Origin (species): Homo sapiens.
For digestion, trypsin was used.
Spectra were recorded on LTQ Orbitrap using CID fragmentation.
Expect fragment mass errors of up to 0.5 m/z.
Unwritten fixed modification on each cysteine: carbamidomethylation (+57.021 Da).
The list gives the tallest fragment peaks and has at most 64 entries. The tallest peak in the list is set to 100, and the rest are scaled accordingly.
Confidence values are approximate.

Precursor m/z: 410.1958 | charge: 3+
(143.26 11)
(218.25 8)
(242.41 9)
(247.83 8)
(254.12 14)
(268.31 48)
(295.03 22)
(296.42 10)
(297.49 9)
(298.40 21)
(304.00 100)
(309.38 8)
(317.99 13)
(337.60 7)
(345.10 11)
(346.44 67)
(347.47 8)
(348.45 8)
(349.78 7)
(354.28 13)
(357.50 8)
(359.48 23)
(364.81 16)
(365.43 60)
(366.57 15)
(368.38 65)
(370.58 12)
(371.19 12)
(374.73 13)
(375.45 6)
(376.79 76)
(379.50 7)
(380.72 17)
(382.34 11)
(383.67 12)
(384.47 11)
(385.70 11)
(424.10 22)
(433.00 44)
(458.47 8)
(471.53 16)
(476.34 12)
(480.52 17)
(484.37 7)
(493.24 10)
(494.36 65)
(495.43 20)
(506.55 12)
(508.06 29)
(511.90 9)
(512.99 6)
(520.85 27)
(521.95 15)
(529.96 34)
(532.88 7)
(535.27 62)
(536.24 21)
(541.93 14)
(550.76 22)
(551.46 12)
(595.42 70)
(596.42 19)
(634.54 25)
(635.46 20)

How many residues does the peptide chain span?
It contains 10 residues.

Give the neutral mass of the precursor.
Applying (m/z − 1.00728) × 3 yields 1227.566 Da.

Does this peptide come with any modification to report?
No, there is none to report.

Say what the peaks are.
- 368.38: y6^2 or b6^2
- 494.36: y4
- 495.43: y4 M+1
- 532.88: b9-H2O^2
- 541.93: b9^2

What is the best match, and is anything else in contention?
GYCLKLTDMK
Certainty: strong, 90%
Lower-ranked matches: none

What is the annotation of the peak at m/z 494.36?
For m/z 494.36, the assignment is y4: the last 4 residues (TDMK), charge 1+.

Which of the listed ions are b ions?
b9.

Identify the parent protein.
Alpha-tectorin (TECTA, O75443), residues 1689 to 1698.

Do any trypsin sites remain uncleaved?
1 found, after K5.